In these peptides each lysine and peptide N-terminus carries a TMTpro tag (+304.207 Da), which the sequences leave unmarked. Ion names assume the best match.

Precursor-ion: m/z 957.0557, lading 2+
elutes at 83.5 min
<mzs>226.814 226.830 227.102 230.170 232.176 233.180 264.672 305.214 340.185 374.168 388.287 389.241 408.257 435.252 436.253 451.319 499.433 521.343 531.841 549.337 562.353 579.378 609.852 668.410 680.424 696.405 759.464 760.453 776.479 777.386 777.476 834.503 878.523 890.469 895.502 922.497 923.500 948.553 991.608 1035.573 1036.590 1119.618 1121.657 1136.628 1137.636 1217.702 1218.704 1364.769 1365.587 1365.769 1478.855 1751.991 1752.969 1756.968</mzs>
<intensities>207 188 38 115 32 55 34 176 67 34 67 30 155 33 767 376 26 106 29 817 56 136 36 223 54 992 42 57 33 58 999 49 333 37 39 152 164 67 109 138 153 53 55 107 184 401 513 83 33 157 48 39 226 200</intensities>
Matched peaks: 451.319 y1 +K | 579.378 y2 +Q | 680.424 y3 +T | 777.476 y4 +P | 878.523 y5 +T | 991.608 y6 +I | 1217.702 y8 +PE | 1364.769 y9 +F | 436.253 b1 +M | 549.337 b2 +L | 696.405 b3 +F | 922.497 b5 +PE | 1136.628 b7 +IT | 562.353 y2-NH3 | 759.464 y4-H2O | 760.453 y4-NH3 | 408.257 a1 | 521.343 a2 | 668.410 a3 | 227.102 int(PE) | 340.185 int(PEI) | 374.168 int(FPE) | 305.214 tag ion | 923.500 b5+i | 1218.704 y8+i
Candidate peptides:
1) MLFPEITPTQK, 0.99
PTMs: only the fixed ones
Calculated mass: 1912.0989 Da
Error: -1.1 ppm
Explained intensity: 74%
Neutral mass: 1912.097 Da
Residues the ladder does not order: P4-E5

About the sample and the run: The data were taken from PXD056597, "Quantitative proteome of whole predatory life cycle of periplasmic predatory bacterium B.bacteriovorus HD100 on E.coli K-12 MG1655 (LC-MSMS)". The sample was sourced from Bdellovibrio bacteriovorus HD100. Sample details: strain: HD100 and K-12 MG1655; material: cell pellet; genotype: wild type; medium: Ca/HEPES buffer. The digest was prepared with trypsin. Acquired on Orbitrap Fusion Lumos.